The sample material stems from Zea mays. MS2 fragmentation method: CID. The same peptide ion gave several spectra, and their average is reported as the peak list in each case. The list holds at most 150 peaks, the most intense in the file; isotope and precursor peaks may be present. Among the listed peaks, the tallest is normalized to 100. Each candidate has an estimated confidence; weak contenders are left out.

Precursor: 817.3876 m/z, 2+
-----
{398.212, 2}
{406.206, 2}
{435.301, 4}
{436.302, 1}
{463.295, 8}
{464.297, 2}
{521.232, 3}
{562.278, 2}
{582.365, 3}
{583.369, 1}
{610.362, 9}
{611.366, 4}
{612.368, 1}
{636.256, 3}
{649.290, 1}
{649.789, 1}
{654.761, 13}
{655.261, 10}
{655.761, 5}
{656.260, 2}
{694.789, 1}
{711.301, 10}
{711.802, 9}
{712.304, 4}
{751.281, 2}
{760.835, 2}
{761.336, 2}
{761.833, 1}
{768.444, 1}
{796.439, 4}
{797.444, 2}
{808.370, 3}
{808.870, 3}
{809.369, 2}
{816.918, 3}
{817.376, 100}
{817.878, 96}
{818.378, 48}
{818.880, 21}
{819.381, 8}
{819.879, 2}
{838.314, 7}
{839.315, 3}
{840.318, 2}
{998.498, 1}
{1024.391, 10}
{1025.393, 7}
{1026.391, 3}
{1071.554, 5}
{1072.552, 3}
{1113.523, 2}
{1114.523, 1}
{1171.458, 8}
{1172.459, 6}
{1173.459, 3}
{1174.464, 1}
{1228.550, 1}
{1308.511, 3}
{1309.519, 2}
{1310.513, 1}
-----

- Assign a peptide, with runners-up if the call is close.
  LVLHFWSDDDC(cam)VK
Est. probability: 99%
Also possible: none

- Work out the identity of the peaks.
  - internal-LHF, 398.21
- y3, 406.21
- a4, 435.30
- a4 iso1, 436.30
- b4, 463.30
- b4 iso1, 464.30
- y4, 521.23
- a5, 582.37
- a5 iso1, 583.37
- b5, 610.36
- b5 iso1, 611.37
- b5 iso2, 612.37
- y5, 636.26
- y10++, 654.76
- y10++ iso1, 655.26
- y10++ iso2, 655.76
- y10++ iso3, 656.26
- b11++, 694.79
- y11++, 711.30
- y11++ iso1, 711.80
- y11++ iso2, 712.30
- y6, 751.28
- y12++, 760.84
- y12++ iso1, 761.34
- y12++ iso2, 761.83
- a6, 768.44
- b6, 796.44
- b6 iso1, 797.44
- precursor-H2O++, 808.37
- precursor-NH3++, 808.87
- precursor-NH3++ iso1, 809.37
- precursor++, 817.38
- precursor++ iso1, 817.88
- precursor++ iso2, 818.38
- precursor++ iso3, 818.88
- y7, 838.31
- y7 iso1, 839.32
- y7 iso2, 840.32
- b8, 998.50
- y8, 1024.39
- y8 iso1, 1025.39
- y8 iso2, 1026.39
- b9, 1113.52
- b9 iso1, 1114.52
- y9, 1171.46
- y9 iso1, 1172.46
- y9 iso2, 1173.46
- y9 iso3, 1174.46
- b10, 1228.55
- y10, 1308.51
- y10 iso1, 1309.52
- y10 iso2, 1310.51

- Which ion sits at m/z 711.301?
  The peak at m/z 711.301 comes from y11++, that is, the last 11 residues (LHFWSDDDCVK), charge 2+.

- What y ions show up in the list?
  y3, y4, y5, y6, y7, y8, y9, y10, y11 and y12.

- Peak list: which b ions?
  b4, b5, b6, b8, b9, b10 and b11.